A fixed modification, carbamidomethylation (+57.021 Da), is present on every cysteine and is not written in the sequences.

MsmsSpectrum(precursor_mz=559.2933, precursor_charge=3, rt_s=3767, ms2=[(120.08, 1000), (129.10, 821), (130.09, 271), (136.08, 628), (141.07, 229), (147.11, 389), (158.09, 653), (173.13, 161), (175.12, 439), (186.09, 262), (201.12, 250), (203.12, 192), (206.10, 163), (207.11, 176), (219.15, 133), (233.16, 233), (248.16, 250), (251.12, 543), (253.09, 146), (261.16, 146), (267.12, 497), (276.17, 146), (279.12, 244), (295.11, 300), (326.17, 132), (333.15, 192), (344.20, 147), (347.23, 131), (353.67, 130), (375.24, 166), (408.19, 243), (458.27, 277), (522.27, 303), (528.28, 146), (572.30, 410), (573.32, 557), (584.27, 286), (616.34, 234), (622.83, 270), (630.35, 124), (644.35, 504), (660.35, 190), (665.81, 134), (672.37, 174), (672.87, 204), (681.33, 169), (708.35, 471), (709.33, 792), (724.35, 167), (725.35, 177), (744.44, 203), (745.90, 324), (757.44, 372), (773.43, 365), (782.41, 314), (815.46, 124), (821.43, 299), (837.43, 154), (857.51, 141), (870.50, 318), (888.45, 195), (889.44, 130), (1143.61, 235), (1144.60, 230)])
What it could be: unknown

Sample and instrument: The origin of the sample is Mus musculus. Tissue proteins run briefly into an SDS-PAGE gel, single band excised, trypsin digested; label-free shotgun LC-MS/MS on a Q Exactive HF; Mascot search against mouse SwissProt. Enzyme used for proteolysis: trypsin. For these measurements the instrument was Q Exactive HF and fragmentation was done by HCD.